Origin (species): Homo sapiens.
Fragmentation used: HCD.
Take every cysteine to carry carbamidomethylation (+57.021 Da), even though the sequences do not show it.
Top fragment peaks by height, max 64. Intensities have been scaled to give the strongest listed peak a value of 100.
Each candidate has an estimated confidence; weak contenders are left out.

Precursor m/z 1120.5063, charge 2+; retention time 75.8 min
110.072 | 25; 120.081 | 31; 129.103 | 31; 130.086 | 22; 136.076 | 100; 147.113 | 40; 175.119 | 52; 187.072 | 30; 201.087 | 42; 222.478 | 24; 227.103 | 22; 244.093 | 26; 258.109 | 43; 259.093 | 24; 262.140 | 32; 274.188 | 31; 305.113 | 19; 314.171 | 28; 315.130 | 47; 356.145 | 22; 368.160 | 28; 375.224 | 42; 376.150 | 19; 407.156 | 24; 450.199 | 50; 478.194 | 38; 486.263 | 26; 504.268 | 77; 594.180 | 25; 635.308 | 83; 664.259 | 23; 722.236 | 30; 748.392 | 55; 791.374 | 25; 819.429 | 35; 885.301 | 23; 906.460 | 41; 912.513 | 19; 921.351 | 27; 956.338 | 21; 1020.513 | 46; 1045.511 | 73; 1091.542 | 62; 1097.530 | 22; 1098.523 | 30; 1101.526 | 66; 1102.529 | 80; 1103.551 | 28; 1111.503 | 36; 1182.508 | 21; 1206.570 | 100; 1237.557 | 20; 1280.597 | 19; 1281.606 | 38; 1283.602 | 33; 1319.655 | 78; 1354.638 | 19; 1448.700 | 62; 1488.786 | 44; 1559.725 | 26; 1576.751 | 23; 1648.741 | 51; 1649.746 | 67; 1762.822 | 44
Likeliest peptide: ADAGYGEQELDANSALMELDK 99%
Molecular formula: C93H146N24O38S | Mass error: +1.3 ppm | Explained intensity: 54% | Cleavages seen: 18 of 20
Fragment matches:
y1-H2O+	129.10
y1-NH3+	130.09
imm(Y)	136.08
y1+	147.11
b2+	187.07
int. DAG	244.09
b3+	258.11
y2+	262.14
b4+	315.13
y3+	375.22
int. DAGY	407.16
a5+	450.20
b5+	478.19
y4+	504.27
y5+	635.31
b7+	664.26
y6+	748.39
y7+	819.43
y8+	906.46
b9+	921.35
y9+	1020.51
y10+	1091.54
precursor-H2O++	1111.50
y11+	1206.57
y12+	1319.66
y13+	1448.70
y14-NH3+	1559.73
y14+	1576.75
y16+	1762.82